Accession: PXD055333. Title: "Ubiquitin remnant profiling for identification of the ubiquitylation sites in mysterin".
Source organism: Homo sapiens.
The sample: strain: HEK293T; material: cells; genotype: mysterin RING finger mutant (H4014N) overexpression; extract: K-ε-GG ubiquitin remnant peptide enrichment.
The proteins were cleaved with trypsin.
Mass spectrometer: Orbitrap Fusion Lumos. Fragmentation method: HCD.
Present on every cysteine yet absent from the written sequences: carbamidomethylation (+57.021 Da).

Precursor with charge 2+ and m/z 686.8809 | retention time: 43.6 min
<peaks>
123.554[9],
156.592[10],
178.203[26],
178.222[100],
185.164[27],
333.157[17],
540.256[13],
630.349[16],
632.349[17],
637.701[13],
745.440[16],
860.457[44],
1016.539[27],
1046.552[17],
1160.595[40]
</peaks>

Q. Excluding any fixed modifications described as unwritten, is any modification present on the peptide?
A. Yes, this peptide carries a diglycine remnant of ubiquitin on K8.

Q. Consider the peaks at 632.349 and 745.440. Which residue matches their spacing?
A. With a residue mass of 113.084, leucine or isoleucine (L/I) matches the gap of 113.091.

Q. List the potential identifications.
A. VINSVDIK(+114.04)QSR, probability 99%

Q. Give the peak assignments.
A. y6 at 860.457, y9 at 1160.595, a2 at 185.164, y4 at 632.349, y8 at 1046.552, y5 at 745.440

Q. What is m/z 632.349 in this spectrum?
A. The ion observed at m/z 632.349 is y4. It represents the last 4 residues (KQSR), charge 1+.